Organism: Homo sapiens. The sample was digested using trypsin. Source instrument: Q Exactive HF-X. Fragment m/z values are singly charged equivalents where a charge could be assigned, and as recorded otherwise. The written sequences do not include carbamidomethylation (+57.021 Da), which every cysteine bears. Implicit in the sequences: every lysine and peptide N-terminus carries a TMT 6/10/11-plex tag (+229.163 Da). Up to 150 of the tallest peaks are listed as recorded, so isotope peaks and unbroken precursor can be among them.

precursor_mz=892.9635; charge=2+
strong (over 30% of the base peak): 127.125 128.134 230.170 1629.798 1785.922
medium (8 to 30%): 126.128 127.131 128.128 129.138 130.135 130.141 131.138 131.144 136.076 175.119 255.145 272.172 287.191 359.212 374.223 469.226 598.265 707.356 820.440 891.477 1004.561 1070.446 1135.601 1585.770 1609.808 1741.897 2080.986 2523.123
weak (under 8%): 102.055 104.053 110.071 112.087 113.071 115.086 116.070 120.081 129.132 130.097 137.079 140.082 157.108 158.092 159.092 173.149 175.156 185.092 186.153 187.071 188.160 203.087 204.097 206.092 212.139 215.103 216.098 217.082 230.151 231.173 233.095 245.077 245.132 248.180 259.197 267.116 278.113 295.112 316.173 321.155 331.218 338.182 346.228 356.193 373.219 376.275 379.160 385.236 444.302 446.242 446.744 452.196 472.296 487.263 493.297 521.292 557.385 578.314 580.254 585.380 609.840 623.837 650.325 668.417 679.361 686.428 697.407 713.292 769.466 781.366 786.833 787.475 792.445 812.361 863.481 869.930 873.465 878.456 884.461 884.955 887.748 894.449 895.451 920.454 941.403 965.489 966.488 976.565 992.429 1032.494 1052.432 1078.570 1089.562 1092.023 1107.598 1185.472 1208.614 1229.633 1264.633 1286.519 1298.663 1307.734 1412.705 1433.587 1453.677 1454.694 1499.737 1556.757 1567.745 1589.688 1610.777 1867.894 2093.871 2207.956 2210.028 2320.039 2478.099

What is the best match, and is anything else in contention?
GSFGELALMYNTPR (prob. 0.99)

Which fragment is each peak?
102.055 [Imm-E], 104.053 [Imm-M], 112.087 [Imm-R-NH3], 120.081 [Imm-F], 126.128 [tag reporter], 127.125 [tag reporter], 127.131 [tag reporter], 128.128 [tag reporter], 128.134 [tag reporter], 129.132 [tag reporter], 129.138 [tag reporter], 130.135 [tag reporter], 130.141 [tag reporter], 131.138 [tag reporter], 131.144 [tag reporter], 136.076 [Imm-Y], 137.079 [Imm-Y M+1], 157.108 [y1-H2O], 158.092 [y1-NH3], 175.119 [y1], 230.170 [cleaved tag], 231.173 [cleaved tag M+1], 255.145 [y2-NH3], 259.197 [a1], 272.172 [y2], 287.191 [b1], 346.228 [a2], 356.193 [y3-NH3], 373.219 [y3], 374.223 [b2], 379.160 [internal YNT], 487.263 [y4], 493.297 [a3], 521.292 [b3], 578.314 [b4], 650.325 [y5], 679.361 [a5], 707.356 [b5], 781.366 [y6], 792.445 [a6], 820.440 [b6], 873.465 [b7-H2O], 965.489 [y8], 976.565 [a8], 1004.561 [b8], 1078.570 [y9], 1135.601 [b9], 1264.633 [y11], 1298.663 [b10], 1412.705 [b11]

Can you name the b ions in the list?
b1, b2, b3, b4, b5, b6, b8, b9, b10 and b11.

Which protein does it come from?
cAMP-dependent protein kinase type II-alpha regulatory subunit (PRKAR2A, P13861), residues 204 to 217 (shared; other genes: 1).

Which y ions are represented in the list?
y1, y2, y3, y4, y5, y6, y8, y9 and y11.

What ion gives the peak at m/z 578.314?
Identity of m/z 578.314: b4 - the first 4 residues (GSFG), charge 1+.